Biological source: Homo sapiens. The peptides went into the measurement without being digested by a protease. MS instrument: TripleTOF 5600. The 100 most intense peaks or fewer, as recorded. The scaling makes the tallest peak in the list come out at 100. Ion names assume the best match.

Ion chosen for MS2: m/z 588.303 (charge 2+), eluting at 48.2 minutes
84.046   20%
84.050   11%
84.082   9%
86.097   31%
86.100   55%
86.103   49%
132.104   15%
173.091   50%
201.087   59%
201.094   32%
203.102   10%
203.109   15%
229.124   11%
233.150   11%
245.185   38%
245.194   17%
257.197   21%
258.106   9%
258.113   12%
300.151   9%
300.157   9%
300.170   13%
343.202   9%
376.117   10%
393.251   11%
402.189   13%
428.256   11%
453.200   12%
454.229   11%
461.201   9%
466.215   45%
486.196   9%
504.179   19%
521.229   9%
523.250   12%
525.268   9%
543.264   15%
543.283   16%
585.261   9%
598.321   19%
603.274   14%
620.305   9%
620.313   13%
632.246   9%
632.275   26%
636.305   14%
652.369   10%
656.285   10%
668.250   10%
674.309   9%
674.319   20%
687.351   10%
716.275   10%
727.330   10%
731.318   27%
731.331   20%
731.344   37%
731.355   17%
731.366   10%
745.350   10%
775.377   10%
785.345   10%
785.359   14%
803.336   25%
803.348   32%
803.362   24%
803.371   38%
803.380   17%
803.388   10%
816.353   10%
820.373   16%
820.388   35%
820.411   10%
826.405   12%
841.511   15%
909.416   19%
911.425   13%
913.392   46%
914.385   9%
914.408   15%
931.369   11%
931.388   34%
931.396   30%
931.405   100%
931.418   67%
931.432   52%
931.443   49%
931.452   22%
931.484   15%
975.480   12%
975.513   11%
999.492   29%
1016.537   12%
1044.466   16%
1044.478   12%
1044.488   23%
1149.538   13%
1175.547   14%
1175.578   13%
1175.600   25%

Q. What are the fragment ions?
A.
132.10  y1
245.19  y2
975.51  y8
201.09  b2
300.16  b3
428.26  b4
543.28  b5
674.32  b6
803.36  b7
402.19  b7²⁺
931.42  b8
466.22  b8²⁺
1044.49  b9
731.33  y6-NH3
525.27  b5-H2O
785.35  b7-H2O
913.39  b8-H2O
914.41  b8-NH3
173.09  a2
1175.60  prec
376.12  internal-DME
504.18  internal-DMEQ
84.05  Imm-E-H2O
84.08  Imm-K-NH3
86.10  Imm-L/I

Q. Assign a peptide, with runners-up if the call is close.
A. AEVKDMEQLL - 0.99

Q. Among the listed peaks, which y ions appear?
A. y1, y2 and y8.

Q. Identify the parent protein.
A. ATP-dependent DNA helicase DDX11 (DDX11, Q96FC9), residues 332 to 341 (not unique: other genes encoding it, 2).

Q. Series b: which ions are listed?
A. b2, b3, b4, b5, b6, b7, b8 and b9.

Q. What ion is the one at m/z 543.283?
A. The peak at m/z 543.283 belongs to b5, i.e. the first 5 residues (AEVKD), charge 1+.